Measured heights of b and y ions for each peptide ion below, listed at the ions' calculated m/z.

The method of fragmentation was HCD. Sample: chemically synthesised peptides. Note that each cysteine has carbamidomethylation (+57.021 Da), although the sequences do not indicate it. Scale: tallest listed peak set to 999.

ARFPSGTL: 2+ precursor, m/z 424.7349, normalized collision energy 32
1) 132.102[999] = y1
2) 228.146[320] = b2
3) 233.150[250] = y2
4) 359.188[110] = b7^2
5) 375.214[589] = b3
6) 559.299[390] = b5
7) 616.320[979] = b6
8) 717.368[559] = b7

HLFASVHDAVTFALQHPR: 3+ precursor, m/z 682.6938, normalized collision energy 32
1) 175.119[130] = y1
2) 251.150[729] = b2
3) 272.172[290] = y2
4) 325.690[30] = y5^2
5) 361.209[20] = y6^2
6) 396.711[150] = b7^2
7) 398.219[80] = b3
8) 409.231[200] = y3
9) 434.743[20] = y7^2
10) 454.225[999] = b8^2
11) 469.256[50] = b4
12) 485.267[30] = y8^2
13) 489.743[899] = b9^2
14) 537.289[200] = y4
15) 539.277[210] = b10^2
16) 556.288[40] = b5
17) 570.320[10] = y10^2
18) 589.801[120] = b11^2
19) 650.373[260] = y5
20) 655.356[160] = b6
21) 663.336[60] = b12^2
22) 696.363[140] = y12^2
23) 698.854[100] = b13^2
24) 721.410[370] = y6
25) 745.897[10] = y13^2
26) 789.413[30] = y14^2
27) 792.415[20] = b7
28) 824.931[40] = y15^2
29) 868.479[410] = y7
30) 898.466[270] = y16^2
31) 907.442[30] = b8
32) 955.008[110] = y17^2
33) 969.526[749] = y8
34) 978.479[40] = b9
35) 1068.595[260] = y9
36) 1077.548[30] = b10
37) 1139.632[200] = y10
38) 1254.659[220] = y11
39) 1391.718[60] = y12
40) 1396.701[10] = b13

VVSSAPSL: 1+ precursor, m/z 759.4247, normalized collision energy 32
1) 199.144[170] = b2
2) 219.134[80] = y2
3) 286.176[60] = b3
4) 316.187[999] = y3
5) 373.208[20] = b4
6) 387.224[100] = y4
7) 444.245[70] = b5

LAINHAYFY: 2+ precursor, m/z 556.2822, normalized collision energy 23
1) 182.081[999] = y1
2) 185.128[210] = b2
3) 298.213[20] = b3
4) 329.150[749] = y2
5) 392.211[80] = b7^2
6) 464.222[50] = y7^2
7) 465.745[140] = b8^2
8) 492.213[20] = y3
9) 549.314[40] = b5
10) 620.352[100] = b6
11) 700.309[20] = y5
12) 783.415[689] = b7
13) 814.352[60] = y6
14) 927.436[200] = y7
15) 930.483[649] = b8
16) 998.473[80] = y8

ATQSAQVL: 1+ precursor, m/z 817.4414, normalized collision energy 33
1) 132.102[563] = y1
2) 173.092[218] = b2
3) 231.170[182] = y2
4) 301.151[472] = b3
5) 359.229[291] = y3
6) 388.183[999] = b4
7) 459.220[981] = b5
8) 587.278[836] = b6
9) 686.347[472] = b7

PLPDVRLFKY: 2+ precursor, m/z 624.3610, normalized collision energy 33
1) 182.081[60] = y1
2) 211.144[240] = b2
3) 310.176[30] = y2
4) 413.253[60] = y6^2
5) 519.293[440] = y8^2
6) 575.835[70] = y9^2
7) 726.430[20] = y5
8) 825.498[360] = y6
9) 938.546[20] = b8
10) 940.525[70] = y7
11) 1037.578[999] = y8
12) 1150.662[40] = y9